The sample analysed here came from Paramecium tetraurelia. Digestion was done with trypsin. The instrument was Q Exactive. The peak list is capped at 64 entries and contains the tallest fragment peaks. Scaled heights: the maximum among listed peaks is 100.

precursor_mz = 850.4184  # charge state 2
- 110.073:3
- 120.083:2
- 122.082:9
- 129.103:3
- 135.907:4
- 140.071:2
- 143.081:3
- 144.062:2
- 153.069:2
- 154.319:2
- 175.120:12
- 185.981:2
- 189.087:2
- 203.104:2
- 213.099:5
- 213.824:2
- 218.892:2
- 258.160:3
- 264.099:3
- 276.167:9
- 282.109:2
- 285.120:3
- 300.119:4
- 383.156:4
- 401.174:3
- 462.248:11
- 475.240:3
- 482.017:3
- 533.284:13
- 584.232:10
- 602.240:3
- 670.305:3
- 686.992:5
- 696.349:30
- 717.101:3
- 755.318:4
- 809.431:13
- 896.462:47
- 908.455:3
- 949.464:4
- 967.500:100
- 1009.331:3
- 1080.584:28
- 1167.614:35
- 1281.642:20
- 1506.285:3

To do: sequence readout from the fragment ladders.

The neutral mass calculated from the precursor m/z 850.4184 and charge 2+ is 1698.822 Da.

y series, C-terminal end first, starting from the mass of water plus a proton (19.018):
y1 175.120: +156.102 = R
y2 276.167: +101.047 = T
y3 462.248: +186.081 = W
y4 533.284: +71.036 = A
y5 696.349: +163.065 = Y
y6 809.431: +113.082 = L/I
y7 896.462: +87.031 = S
y8 967.500: +71.038 = A
y9 1080.584: +113.084 = L/I
y10 1167.614: +87.030 = S
From the last y ion up to MH+: 532.22 = a gap that this step does not resolve

Reading, N- to C-terminus: <gap 532.22>SLASLYAWTR (unresolved stretches are given as masses). I and L are not distinguished.

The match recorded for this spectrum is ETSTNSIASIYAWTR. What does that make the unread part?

ETSTN accounts for the 532.22 gap (calc. 532.213).
The peptide's calculated mass is 1698.821 Da.

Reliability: 0.99
Annotated peaks: 175.120 (y1) | 189.087 (internal TS) | 203.104 (a2) | 258.160 (y2-H2O) | 276.167 (y2) | 300.119 (b3-H2O) | 462.248 (y3) | 533.284 (y4) | 602.240 (b6-H2O) | 696.349 (y5) | 809.431 (y6) | 896.462 (y7) | 967.500 (y8) | 1080.584 (y9) | 1167.614 (y10)